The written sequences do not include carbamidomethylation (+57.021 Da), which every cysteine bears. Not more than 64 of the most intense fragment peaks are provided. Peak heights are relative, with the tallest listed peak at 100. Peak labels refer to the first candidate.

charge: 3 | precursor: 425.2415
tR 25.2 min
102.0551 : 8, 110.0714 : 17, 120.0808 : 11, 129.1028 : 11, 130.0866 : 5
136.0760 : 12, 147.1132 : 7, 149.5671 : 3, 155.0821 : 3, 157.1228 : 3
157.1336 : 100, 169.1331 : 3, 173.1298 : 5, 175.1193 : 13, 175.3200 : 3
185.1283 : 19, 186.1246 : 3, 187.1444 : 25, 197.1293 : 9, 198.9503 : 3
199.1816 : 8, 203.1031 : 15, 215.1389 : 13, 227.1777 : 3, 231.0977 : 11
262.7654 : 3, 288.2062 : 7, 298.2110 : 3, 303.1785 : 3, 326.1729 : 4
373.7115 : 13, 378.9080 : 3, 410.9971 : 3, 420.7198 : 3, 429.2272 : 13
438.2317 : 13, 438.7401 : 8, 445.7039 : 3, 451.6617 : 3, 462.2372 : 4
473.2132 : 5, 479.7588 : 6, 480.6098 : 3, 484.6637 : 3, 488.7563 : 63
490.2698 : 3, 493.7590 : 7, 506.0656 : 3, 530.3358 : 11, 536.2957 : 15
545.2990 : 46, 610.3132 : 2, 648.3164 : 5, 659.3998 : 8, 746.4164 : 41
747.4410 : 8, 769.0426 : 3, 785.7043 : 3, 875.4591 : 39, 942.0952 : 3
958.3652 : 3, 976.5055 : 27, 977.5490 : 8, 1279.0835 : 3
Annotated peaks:
102.0551 → Imm-E
157.1336 → a2+
175.1193 → y1+
185.1283 → b2+
187.1444 → internal-LT-CO
197.1293 → internal-LT-H2O
203.1031 → internal-TE-CO
215.1389 → internal-LT
231.0977 → internal-TE
288.2062 → y2+
298.2110 → b3+
326.1729 → y8+++
373.7115 → y6++
429.2272 → y7-H2O++
438.2317 → y7++
488.7563 → y8++
493.7590 → b9++
530.3358 → y4+
536.2957 → y9-H2O++
545.2990 → y9++
746.4164 → y6+
875.4591 → y7+
976.5055 → y8+
Candidates:
1. AILTESENKLR, probability 99%
Modifications: none
Theoretical neutral mass: 1272.7038 Da
Intensity explained: 72%
Protein: Golgin subfamily A member 4 (GOLGA4, Q13439)
Protein positions: 546-556
Residues the ladder does not order: A1-I2, S6-E7, N8-K9

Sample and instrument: Sample from Homo sapiens. Digestion: trypsin. Fragmentation type: HCD.